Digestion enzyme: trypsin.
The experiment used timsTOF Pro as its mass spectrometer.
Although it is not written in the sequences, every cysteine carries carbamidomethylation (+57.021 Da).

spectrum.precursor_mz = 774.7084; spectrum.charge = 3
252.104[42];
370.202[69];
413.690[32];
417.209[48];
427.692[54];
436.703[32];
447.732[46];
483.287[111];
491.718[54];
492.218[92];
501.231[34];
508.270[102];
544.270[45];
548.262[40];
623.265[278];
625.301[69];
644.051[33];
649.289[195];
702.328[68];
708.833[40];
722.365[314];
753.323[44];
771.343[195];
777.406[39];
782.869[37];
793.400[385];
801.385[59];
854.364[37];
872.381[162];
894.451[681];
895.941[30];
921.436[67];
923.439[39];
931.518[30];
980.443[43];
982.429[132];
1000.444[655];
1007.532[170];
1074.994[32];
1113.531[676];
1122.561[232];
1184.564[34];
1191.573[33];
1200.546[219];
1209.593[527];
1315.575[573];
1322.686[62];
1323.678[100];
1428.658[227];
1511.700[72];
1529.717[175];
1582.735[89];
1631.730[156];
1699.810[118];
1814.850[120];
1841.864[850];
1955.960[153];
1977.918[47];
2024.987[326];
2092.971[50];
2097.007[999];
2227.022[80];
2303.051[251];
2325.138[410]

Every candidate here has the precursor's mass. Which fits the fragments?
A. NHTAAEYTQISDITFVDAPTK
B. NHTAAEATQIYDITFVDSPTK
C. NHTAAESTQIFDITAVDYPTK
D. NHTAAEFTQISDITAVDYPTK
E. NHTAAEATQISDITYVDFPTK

The peptide is NHTAAEFTQISDITAVDYPTK (D). For the b and y ions, the match counts are 2 for A, 10 for B, 14 for C, 21 for D and 1 for E.

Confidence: 0.99
Matched peaks:
mz,ion
252.104,b2
427.692,b8-H2O^2+
436.703,b8^2+
447.732,y8^2+
491.718,b9-H2O^2+
492.218,b9-NH3^2+
508.270,y4
548.262,b10-H2O^2+
649.289,b12-H2O^2+
722.365,y6
753.323,b7-H2O
771.343,b7
793.400,y7
854.364,b8-H2O
872.381,b8
894.451,y8
980.443,b18-H2O^2+
982.429,b9-H2O
1000.444,b9
1007.532,y9
1113.531,b10
1122.561,y10
1191.573,y11-H2O
1200.546,b11
1209.593,y11
1315.575,b12
1322.686,y12
1323.678,y12 M+1
1428.658,b13
1511.700,b14-H2O
1529.717,b14
1582.735,b15-H2O
1699.810,b16
1814.850,b17
1977.918,b18